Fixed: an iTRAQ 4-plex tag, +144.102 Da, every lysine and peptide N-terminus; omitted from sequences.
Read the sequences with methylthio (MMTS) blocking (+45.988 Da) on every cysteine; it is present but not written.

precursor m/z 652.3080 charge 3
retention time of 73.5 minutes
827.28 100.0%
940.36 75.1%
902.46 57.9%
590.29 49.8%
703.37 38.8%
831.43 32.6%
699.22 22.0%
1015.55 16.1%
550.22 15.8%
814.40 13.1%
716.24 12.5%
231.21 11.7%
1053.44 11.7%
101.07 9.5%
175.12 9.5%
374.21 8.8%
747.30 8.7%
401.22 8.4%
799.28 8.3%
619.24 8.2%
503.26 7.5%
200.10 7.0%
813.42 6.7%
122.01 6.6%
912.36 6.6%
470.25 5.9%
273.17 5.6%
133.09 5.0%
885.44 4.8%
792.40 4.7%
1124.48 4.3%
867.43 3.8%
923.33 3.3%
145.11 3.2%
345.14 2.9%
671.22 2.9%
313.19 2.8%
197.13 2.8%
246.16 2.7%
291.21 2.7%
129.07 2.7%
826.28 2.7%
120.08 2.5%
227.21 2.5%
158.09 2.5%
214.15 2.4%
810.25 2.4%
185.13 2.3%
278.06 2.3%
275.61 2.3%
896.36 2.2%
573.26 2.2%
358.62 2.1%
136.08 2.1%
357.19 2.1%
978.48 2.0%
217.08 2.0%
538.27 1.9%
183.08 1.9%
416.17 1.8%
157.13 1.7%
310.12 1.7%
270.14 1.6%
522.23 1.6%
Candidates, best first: {"QQCCQLLAQISEQAR": "99%"}
Matched intensity: 84%
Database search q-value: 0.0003
From protein: Bifunctional inhibitor/plant lipid transfer protein/seed storage helical domain-containing protein (TRITD_7Av1G008200, A0A9R0Z1L6)
Location: 73-87
Taxon: Triticum turgidum
Neutral mass: 1953.902 Da
Fragment matches:
mz,ion
175.12,y1
246.16,y2
374.21,y3
503.26,y4
590.29,y5
703.37,y6
831.43,y7
902.46,y8
1015.55,y9
273.17,b1
401.22,b2
550.22,b3
699.22,b4
827.28,b5
940.36,b6
1053.44,b7
1124.48,b8
158.09,y1-NH3
357.19,y3-NH3
573.26,y5-NH3
813.42,y7-H2O
814.40,y7-NH3
885.44,y8-NH3
810.25,b5-NH3
923.33,b6-NH3
522.23,a3
671.22,a4
799.28,a5
912.36,a6
157.13,int. LA-CO
185.13,int. LA
200.10,int. AQ
217.08,int. SE
278.06,int. QC
313.19,int. LAQ
345.14,int. SEQ
416.17,int. SEQA
101.07,immonium Q
145.11,tag ion

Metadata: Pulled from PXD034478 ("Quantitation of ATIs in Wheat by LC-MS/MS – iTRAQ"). Species in the dataset: Triticum aestivum and Triticum turgidum subsp. durum. Experimental condition: material: wholemeal flour (grain); extract: total extractable protein (50% 1-propanol, Tris-HCl, DTT), tryptic peptides; itraq mix: control cultivar (114, 116) and ATI-silenced line (115, 117). Digestion protease: trypsin. Instrument: Q Exactive HF.